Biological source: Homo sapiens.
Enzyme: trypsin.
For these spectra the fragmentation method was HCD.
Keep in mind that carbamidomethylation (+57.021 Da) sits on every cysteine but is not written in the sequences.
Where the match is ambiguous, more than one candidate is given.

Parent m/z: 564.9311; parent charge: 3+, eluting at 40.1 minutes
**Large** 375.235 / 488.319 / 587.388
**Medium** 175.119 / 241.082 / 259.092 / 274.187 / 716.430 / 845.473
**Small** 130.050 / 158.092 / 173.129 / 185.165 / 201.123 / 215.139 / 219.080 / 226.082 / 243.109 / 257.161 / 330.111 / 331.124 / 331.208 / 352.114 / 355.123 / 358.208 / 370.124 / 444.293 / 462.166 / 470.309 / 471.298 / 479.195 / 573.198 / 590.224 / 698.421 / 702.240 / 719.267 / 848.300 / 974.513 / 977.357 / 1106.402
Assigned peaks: 158.092 is y1-NH3 | 173.129 is internal TV-CO | 175.119 is y1 | 201.123 is internal TV | 215.139 is internal IT | 219.080 is b2 | 241.082 is internal EQ[Deamidated]-H2O | 243.109 is internal NQ | 257.161 is y2-NH3 | 259.092 is internal EQ[Deamidated] | 274.187 is y2 | 330.111 is b3-H2O | 331.124 is internal SEN | 358.208 is y3-NH3 | 375.235 is y3 | 462.166 is b4 | 470.309 is y4-H2O | 471.298 is y4-NH3 | 488.319 is y4 | 573.198 is b5-NH3 | 587.388 is y5 | 590.224 is b5 | 698.421 is y6-H2O | 702.240 is b6-NH3 | 716.430 is y6 | 719.267 is b6 | 845.473 is y7 | 974.513 is y8 | 977.357 is b8 | 1106.402 is b9
Best hit: MSENQEQ[Deamidated]EEVITVR
Conf.: almost certain, 99%
Modified residues: deamidation on Q7; Molecular formula: C68H113N19O29S; Bond coverage: 11 of 13; Species: Homo sapiens